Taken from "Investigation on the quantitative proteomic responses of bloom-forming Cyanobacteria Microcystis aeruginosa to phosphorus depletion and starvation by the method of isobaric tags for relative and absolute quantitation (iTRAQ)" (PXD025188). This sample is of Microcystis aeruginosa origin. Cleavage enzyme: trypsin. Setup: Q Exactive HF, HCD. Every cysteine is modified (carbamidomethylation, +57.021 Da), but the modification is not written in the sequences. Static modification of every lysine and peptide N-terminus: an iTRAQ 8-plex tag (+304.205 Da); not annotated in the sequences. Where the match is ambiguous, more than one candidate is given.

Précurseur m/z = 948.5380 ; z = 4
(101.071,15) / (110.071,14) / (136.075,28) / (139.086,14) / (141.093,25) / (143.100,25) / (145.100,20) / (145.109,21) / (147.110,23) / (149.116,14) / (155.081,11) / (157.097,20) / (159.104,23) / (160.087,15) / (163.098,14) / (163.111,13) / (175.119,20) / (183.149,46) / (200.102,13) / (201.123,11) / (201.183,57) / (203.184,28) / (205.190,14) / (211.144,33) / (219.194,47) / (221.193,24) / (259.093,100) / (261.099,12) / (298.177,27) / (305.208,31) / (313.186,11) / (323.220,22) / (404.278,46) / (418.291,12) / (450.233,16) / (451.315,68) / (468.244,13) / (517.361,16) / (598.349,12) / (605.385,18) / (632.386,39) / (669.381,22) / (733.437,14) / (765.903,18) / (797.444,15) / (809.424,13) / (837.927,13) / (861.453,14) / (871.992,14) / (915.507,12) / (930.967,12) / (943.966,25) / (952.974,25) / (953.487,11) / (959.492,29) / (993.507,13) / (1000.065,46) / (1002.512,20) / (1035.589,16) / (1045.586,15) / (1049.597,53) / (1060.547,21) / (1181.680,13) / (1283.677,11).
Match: VLN(deam)GLKETYNSLGVPISSTVQAIQAM(ox)K, probable, 90%
Elemental formula: C147[13C]21H284N41[15N]3O51S | Precursor error: -2.4 ppm | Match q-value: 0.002 | Neutral mass: 3790.123 Da | Residues the ladder does not order: G4-G13, P15-I23
Fragment ions:
451.315  y1
1049.597  b14(2+)
1000.065  b13(2+)
404.278  b1
632.386  b3
305.208  intact tag
136.075  imm(Y)
669.381  y3
605.385  y3-CH4SO
517.361  b2
101.071  imm(Q)
797.444  y4
598.349  y2
313.186  internal QAI